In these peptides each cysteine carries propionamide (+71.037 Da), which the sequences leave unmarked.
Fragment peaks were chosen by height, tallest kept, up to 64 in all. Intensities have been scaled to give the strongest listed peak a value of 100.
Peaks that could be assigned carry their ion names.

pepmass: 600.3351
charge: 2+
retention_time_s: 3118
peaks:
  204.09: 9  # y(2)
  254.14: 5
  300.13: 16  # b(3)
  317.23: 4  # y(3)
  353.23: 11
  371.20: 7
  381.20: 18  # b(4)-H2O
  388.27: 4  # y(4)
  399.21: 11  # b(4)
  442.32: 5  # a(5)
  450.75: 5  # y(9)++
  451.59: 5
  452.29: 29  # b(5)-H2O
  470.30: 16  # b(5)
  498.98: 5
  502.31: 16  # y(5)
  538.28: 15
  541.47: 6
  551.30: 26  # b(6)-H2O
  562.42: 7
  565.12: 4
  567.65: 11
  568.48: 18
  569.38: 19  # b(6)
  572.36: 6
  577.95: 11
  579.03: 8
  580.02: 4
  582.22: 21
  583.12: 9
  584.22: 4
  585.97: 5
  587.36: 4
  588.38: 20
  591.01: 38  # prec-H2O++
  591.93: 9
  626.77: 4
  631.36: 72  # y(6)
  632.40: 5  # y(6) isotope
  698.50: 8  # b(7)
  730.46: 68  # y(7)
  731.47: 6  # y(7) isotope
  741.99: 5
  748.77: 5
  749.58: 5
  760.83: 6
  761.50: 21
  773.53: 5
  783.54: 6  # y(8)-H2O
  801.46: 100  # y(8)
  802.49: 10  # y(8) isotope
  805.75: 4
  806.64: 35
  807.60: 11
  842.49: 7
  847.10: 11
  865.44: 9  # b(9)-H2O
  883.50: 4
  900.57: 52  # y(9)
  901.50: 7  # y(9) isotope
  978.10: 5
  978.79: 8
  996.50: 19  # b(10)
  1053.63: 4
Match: EGIVAVENALGK (very high, 99%)
PTMs: none
Elemental formula: C52H90N14O18
Calculated mass: 1198.6558 Da
Mass error: -0.1 ppm
Explained intensity: 63%
Backbone bonds with an ion: 8 of 11
Protein match: Dihydrolipoyl dehydrogenase (CD630_07230, Q189R5)
Residues: 318-329
Measured neutral mass: 1198.656 Da
Residues whose order the peaks leave open: E1-I3, G11-K12

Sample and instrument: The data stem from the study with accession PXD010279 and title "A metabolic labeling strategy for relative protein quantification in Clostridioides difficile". This sample is of Clostridioides difficile 630 origin. Sample conditions: strain: 630Δerm; material: cells; extract: cytosolic protein fraction; medium: brain heart infusion (BHI) complex medium; time: late exponential phase; internal standard: 15N-labelled cells grown on 15N-CDCM. The proteins were cleaved with trypsin. Which instrument and fragmentation? LTQ Orbitrap Velos and CID. The fragment scans are low resolution (about ±0.5 m/z).